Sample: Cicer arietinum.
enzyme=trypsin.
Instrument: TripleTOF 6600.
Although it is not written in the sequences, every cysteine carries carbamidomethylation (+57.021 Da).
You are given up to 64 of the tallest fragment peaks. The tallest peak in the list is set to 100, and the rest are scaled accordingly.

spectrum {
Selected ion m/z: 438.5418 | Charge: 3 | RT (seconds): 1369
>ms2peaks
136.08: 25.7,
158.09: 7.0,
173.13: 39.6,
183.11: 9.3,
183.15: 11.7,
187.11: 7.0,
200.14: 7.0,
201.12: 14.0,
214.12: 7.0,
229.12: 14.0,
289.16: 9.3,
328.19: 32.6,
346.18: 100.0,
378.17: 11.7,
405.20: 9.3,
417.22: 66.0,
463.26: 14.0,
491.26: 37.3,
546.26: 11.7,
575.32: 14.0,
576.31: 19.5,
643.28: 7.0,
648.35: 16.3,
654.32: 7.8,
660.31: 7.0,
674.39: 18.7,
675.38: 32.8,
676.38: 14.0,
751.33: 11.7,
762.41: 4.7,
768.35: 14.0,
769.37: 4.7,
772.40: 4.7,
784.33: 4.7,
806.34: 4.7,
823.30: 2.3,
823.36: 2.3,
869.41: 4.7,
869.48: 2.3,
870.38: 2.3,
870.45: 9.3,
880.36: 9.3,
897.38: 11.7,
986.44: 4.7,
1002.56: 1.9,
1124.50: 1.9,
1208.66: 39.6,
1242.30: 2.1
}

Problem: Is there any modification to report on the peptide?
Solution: Modifications to report: none.

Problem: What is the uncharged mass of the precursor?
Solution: M = (m/z − 1.00728) × 3 = 1312.604 Da.

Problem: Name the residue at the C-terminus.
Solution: Arginine, i.e. R.

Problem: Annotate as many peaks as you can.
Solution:
136.08  Y immonium
158.09  y1-NH3
229.12  b2
289.16  y3
328.19  b3
346.18  y4
378.17  int DVY
417.22  y5
491.26  b4
546.26  y6
643.28  y7-NH3
654.32  b5
660.31  y7
751.33  b6-NH3
768.35  b6
806.34  y8-NH3
823.36  y8
880.36  b7-NH3
897.38  b7
986.44  y9

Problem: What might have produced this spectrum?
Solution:
- IDVYYNEAGGGR [very strong]

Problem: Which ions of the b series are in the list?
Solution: b2, b3, b4, b5, b6 and b7.

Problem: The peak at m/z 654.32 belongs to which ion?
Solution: m/z: 654.32 | Ion: b5 | Description: the first 5 residues (IDVYY), charge 1+

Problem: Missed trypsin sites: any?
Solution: There are none.

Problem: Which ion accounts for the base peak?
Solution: m/z: 346.18 | Ion: y4 | Description: the last 4 residues (GGGR), charge 1+